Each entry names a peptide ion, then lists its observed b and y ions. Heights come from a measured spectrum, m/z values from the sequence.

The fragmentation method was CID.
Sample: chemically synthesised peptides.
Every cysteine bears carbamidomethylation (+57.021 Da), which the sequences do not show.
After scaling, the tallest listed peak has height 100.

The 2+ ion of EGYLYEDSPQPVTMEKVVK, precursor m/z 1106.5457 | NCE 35
1966.910   2% <b17>
1867.842   2% <b16>
1862.957   1% <y16>
1749.873   8% <y15>
1739.747   4% <b15>
1610.704   2% <b14>
1586.809   20% <y14>
1479.664   3% <b13>
1457.767   35% <y13>
1378.616   12% <b12>
1342.740   100% <y12>
1255.708   71% <y11>
1182.495   13% <b10>
1158.655   4% <y10>
1054.436   5% <b9>
1033.493   10% <b18^2>
1030.597   63% <y9>
1013.514   18% <y17^2>
983.959   7% <b17^2>
957.384   14% <b8>
934.425   2% <b16^2>
933.544   12% <y8>
875.440   26% <y15^2>
870.352   21% <b7>
834.475   26% <y7>
793.908   1% <y14^2>
755.325   6% <b6>
733.428   12% <y6>
729.387   2% <y13^2>
671.874   16% <y12^2>
628.358   3% <y11^2>
626.282   5% <b5>
602.387   6% <y5>
515.802   2% <y9^2>
473.345   8% <y4>
463.219   4% <b4>
350.135   6% <b3>
345.250   3% <y3>

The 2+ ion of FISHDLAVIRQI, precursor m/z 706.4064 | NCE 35
1280.711   1% <b11>
1264.737   1% <y11>
1152.652   36% <b10>
1151.653   43% <y10>
1064.621   17% <y9>
996.551   31% <b9>
927.562   100% <y8>
883.467   42% <b8>
812.535   88% <y7>
784.399   29% <b7>
713.362   9% <b6>
699.451   41% <y6>
640.859   38% <b11^2>
632.872   11% <y11^2>
628.414   63% <y5>
600.278   48% <b5>
576.830   72% <b10^2>
576.330   76% <y10^2>
532.814   56% <y9^2>
529.346   64% <y4>
498.779   1% <b9^2>
485.251   8% <b4>
464.285   1% <y8^2>
442.237   1% <b8^2>
416.262   52% <y3>
357.184   1% <b6^2>
350.229   1% <y6^2>
348.192   8% <b3>
261.160   4% <b2>
260.160   3% <y2>

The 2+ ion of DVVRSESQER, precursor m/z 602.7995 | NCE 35
1030.480   10% <b9>
990.496   1% <y8>
901.437   1% <b8>
891.428   2% <y7>
773.379   1% <b7>
735.327   1% <y6>
686.347   1% <b6>
648.295   1% <y5>
557.304   2% <b5>
545.286   100% <y9^2>
519.252   2% <y4>
495.752   4% <y8^2>
470.272   1% <b4>
446.218   5% <y7^2>
432.220   2% <y3>
368.167   1% <y6^2>
314.171   5% <b3>
304.162   1% <y2>
279.156   1% <b5^2>
215.103   6% <b2>
175.119   3% <y1>

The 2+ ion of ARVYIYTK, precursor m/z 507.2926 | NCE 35
942.541   1% <y7>
867.472   70% <b7>
786.440   13% <y6>
766.425   100% <b6>
687.371   8% <y5>
603.361   55% <b5>
524.308   5% <y4>
490.277   30% <b4>
471.774   11% <y7^2>
434.240   8% <b7^2>
411.224   32% <y3>
383.716   5% <b6^2>
344.189   1% <y5^2>
327.214   5% <b3>
302.184   1% <b5^2>
248.160   30% <y2>
228.146   5% <b2>
147.113   8% <y1>

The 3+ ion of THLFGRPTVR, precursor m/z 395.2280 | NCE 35
910.489   1% <b8>
832.479   1% <y7>
712.389   1% <b6>
685.410   1% <y6>
628.389   1% <y5>
556.288   1% <b5>
541.815   2% <y9^2>
505.283   1% <b9^2>
499.266   1% <b4>
473.285   100% <y8^2>
472.288   4% <y4>
455.748   1% <b8^2>
416.743   23% <y7^2>
405.224   1% <b7^2>
375.235   7% <y3>
356.698   3% <b6^2>
352.198   4% <b3>
343.209   2% <y6^2>
274.187   1% <y2>
250.137   1% <b4^2>
239.114   15% <b2>
236.648   1% <y4^2>
188.121   1% <y3^2>
175.119   1% <y1>
120.061   1% <b2^2>

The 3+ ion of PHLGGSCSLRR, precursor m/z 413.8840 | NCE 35
909.425   1% <b9>
892.442   1% <y8>
835.420   1% <y7>
796.341   1% <b8>
778.399   1% <y6>
709.309   1% <b7>
571.796   13% <y10^2>
549.278   1% <b6>
533.267   1% <b10^2>
503.267   100% <y9^2>
455.216   1% <b9^2>
446.725   42% <y8^2>
444.304   1% <y3>
418.214   1% <y7^2>
405.224   3% <b4>
398.674   5% <b8^2>
355.158   1% <b7^2>
348.203   4% <b3>
346.187   3% <y5^2>
331.220   1% <y2>
275.143   1% <b6^2>
266.172   1% <y4^2>
235.119   35% <b2>
203.116   1% <b4^2>
175.119   2% <y1>
166.114   5% <y2^2>

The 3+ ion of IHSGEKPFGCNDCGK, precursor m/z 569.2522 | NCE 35
1368.567   1% <y12>
1342.584   1% <b12>
1311.546   1% <y11>
1182.503   1% <y10>
1113.515   1% <b10>
1054.408   4% <y9>
957.355   1% <y8>
953.484   1% <b9>
896.462   1% <b8>
810.287   2% <y7>
796.833   1% <y14^2>
780.322   2% <b14^2>
753.265   1% <y6>
751.811   1% <b13^2>
749.394   1% <b7>
728.303   100% <y13^2>
684.787   17% <y12^2>
671.796   5% <b12^2>
656.276   1% <y11^2>
652.341   1% <b6>
614.282   1% <b11^2>
593.235   1% <y5>
591.755   2% <y10^2>
527.708   3% <y9^2>
524.246   1% <b5>
479.192   1% <y4>
479.181   1% <y8^2>
477.246   1% <b9^2>
448.735   1% <b8^2>
405.647   1% <y7^2>
395.204   1% <b4>
377.136   1% <y6^2>
375.201   1% <b7^2>
364.165   7% <y3>
338.182   2% <b3>
297.121   1% <y5^2>
251.150   16% <b2>
240.100   1% <y4^2>
204.134   1% <y2>

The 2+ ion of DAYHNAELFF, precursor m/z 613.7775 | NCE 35
1061.469   22% <b9>
914.400   59% <b8>
877.420   1% <y7>
801.316   7% <b7>
672.274   4% <b6>
601.237   1% <b5>
556.264   2% <y9^2>
555.281   4% <y4>
531.238   100% <b9^2>
457.704   14% <b8^2>
426.239   7% <y3>
401.162   1% <b7^2>
350.135   1% <b3>
313.155   42% <y2>

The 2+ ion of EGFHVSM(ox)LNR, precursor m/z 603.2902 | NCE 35
1076.531   1% <y9>
1031.462   5% <b9>
1019.509   1% <y8>
917.419   5% <b8>
872.441   10% <y7>
804.334   2% <b7>
735.382   47% <y6>
657.299   3% <b6>
636.313   100% <y5>
570.267   38% <b5>
549.281   10% <y4>
538.769   49% <y9^2>
516.234   1% <b9^2>
510.258   19% <y8^2>
471.199   17% <b4>
459.213   1% <b8^2>
436.724   54% <y7^2>
402.246   8% <y3>
334.140   1% <b3>
329.153   1% <b6^2>
289.162   7% <y2>
187.071   1% <b2>
175.119   2% <y1>